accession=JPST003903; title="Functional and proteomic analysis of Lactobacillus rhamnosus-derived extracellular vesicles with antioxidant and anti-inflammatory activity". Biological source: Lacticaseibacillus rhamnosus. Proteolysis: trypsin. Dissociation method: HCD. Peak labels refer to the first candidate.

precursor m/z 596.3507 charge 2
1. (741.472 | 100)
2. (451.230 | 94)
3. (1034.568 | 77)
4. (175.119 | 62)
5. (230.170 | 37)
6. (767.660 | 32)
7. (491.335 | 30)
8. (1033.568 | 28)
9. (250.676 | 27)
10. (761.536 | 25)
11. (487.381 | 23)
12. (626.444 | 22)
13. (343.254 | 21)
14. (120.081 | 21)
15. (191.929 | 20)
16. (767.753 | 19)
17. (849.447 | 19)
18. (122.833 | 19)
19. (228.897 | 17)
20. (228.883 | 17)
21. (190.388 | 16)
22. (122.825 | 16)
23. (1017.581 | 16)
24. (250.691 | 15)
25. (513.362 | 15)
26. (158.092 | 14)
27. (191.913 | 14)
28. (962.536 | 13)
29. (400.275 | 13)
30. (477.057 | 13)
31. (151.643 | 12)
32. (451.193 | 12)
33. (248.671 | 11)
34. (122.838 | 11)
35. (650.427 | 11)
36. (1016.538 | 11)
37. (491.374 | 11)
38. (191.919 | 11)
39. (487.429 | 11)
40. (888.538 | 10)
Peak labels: y1 +R = 175.119 | y3 +FE = 451.230 | y7 = 849.447 | b1 +[TMT6plex]-L = 343.254 | b2 +G = 400.275 | b3 +I = 513.362 | b4 +L = 626.444 | b5 +D = 741.472 | b6 +F = 888.538 | b7 +E = 1017.581 | y1-NH3 = 158.092 | imm(F) = 120.081 | cleaved tag = 230.170
Peptide matches:
1) [TMT6plex]-LGILDFER 99%
PTMs: a TMT 6/10/11-plex tag on the N-terminus | Chemical formula: C52[13C]4H91N12[15N]O15 | Explained intensity: 46% | Cleavages seen: 7 of 7 | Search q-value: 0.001 | Stretches of unproven order: none